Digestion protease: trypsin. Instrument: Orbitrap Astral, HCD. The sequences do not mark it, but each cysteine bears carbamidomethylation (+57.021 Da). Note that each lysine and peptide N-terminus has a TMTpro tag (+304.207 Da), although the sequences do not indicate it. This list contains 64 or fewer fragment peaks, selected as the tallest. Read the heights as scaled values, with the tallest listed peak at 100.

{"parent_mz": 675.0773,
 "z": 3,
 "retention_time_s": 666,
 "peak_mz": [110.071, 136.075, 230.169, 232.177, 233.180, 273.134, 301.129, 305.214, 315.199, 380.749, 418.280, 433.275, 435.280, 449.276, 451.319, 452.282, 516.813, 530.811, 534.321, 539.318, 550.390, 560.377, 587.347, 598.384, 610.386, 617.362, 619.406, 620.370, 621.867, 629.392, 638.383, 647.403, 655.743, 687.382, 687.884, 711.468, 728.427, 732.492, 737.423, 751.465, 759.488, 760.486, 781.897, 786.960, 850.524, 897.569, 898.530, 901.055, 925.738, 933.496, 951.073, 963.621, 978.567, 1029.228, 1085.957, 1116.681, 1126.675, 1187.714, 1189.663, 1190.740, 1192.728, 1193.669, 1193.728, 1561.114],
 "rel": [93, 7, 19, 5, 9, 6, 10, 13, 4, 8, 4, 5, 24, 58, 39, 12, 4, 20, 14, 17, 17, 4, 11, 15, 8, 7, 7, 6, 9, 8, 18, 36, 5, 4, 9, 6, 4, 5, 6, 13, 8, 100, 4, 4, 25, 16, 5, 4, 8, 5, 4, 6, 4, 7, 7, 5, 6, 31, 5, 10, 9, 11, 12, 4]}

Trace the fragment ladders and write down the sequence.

The 3+ precursor at m/z 675.0773 corresponds to a neutral mass of 2022.210 Da.

Starting from water plus a proton (19.018), the y series reads from the C-terminus:
y1 451.319: +432.301 = K(+304.21)
y2 550.390: +99.071 = V
y? 850.524: +300.134 = possibly H + Y, or N + W
y? 963.621: +113.097 = L/I
y? 1126.675: +163.054 = Y
Subtract the last y ion from the whole peptide (MH+): 896.54 = possibly C(+57.02) + K(+304.21), after taking off the terminal +304.21

b ions in order from the N-terminus, measured from a proton (1.007):
b1 433.275: +432.268 = Q with the terminal +304.21
b2 534.321: +101.046 = T
b3 647.403: +113.082 = L/I
b4 760.486: +113.083 = L/I

Between the cleavages of b 760.486 and y 1126.675, by the precursor mass: 137.06 = H

Result: QTLLHYL[300.134 Da]VK, incomplete where a mass is shown. I and L are not distinguished.

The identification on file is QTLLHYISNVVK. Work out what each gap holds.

300.134: SNV, 300.143 by calculation
Total: 2022.212 Da calculated, 2022.210 Da from the precursor.

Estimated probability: 99%
Fragment assignments:
451.319  y1
550.390  y2
850.524  y5
963.621  y6
1126.675  y7
433.275  b1
534.321  b2
647.403  b3
760.486  b4
449.276  b5^2
530.811  b6^2
587.347  b7^2
687.884  b9^2
737.423  b10^2
786.960  b11^2
629.392  b3-H2O
621.867  b8-H2O^2
728.427  b10-H2O^2
619.406  a3
732.492  a4
273.134  int. HY-CO
301.129  int. HY
110.071  immonium H
136.075  immonium Y
305.214  intact tag